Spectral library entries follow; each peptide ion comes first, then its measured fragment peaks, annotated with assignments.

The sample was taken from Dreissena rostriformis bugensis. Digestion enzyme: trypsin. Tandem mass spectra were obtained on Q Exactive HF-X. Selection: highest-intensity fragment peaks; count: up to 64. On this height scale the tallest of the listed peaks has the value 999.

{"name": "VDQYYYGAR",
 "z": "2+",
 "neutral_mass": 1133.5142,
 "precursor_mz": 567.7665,
 "peaks": [[101.071, 298, "imm(Q)"], [102.055, 101], [110.072, 280], [120.081, 230], [129.102, 762], [130.087, 192], [136.076, 625, "imm(Y)"], [147.113, 325], [155.081, 104], [157.133, 87], [169.097, 110], [169.134, 87], [171.077, 115], [171.149, 90], [173.129, 999], [175.119, 350, "y1"], [183.077, 104], [185.165, 117], [186.124, 77], [187.108, 161, "a2"], [187.144, 174], [189.087, 351], [197.129, 112], [201.124, 672], [204.135, 210], [215.103, 112, "b2"], [215.139, 195], [217.082, 203], [226.120, 98], [244.093, 137], [255.145, 96], [270.109, 109], [272.172, 130], [275.171, 240], [303.179, 183, "y3"], [343.163, 157, "b3"], [422.240, 210], [451.710, 151], [459.738, 133], [466.240, 323, "y4"], [497.234, 83], [539.309, 145], [549.279, 132], [551.279, 130], [562.286, 85], [600.386, 80], [622.323, 255], [629.303, 470, "y5"], [675.350, 130], [693.356, 333], [735.341, 481], [764.394, 95], [776.418, 207], [777.409, 91], [792.367, 410, "y6"], [836.389, 900], [851.405, 109], [875.425, 107], [891.413, 81], [903.404, 164, "y7-NH3"], [918.466, 211], [920.430, 175, "y7"], [935.458, 705], [1035.452, 224, "y8"]]}
Reliability: secure, 99%

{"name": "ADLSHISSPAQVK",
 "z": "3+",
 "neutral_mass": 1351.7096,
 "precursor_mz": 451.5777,
 "peaks": [[101.071, 48, "imm(Q)"], [110.072, 203, "imm(H)"], [115.087, 46], [120.081, 180], [129.066, 39], [129.102, 345, "y1-H2O"], [130.087, 105, "y1-NH3"], [136.076, 113], [141.066, 147], [147.113, 188, "y1"], [155.118, 39], [157.133, 35], [159.077, 107, "a2"], [169.098, 42], [173.128, 57], [175.119, 245], [183.113, 43], [185.165, 45], [187.072, 81, "b2"], [187.144, 42], [199.181, 45], [200.139, 79], [201.106, 999], [201.123, 75], [215.141, 47], [225.099, 90], [229.100, 269], [244.093, 58], [244.130, 41], [244.166, 68], [246.182, 42, "y2"], [261.157, 122], [271.670, 43, "y5++"], [272.125, 35], [272.172, 47], [297.156, 92], [315.167, 71], [320.173, 44], [328.704, 76], [332.194, 117], [338.183, 102], [343.161, 70], [386.211, 53], [431.261, 92], [443.195, 39], [453.209, 46], [477.230, 54], [483.773, 47, "y9++"], [518.279, 37, "y10-H2O++"], [527.287, 38, "y10++"], [542.329, 97, "y5"], [546.288, 38], [570.333, 40], [603.310, 164], [629.360, 39, "y6"], [632.361, 78], [641.340, 35, "y12++"], [657.320, 34], [674.347, 502], [701.404, 38], [716.395, 148, "y7"], [733.400, 57], [760.453, 35], [829.477, 71, "y8"]]}
Reliability: secure, 99%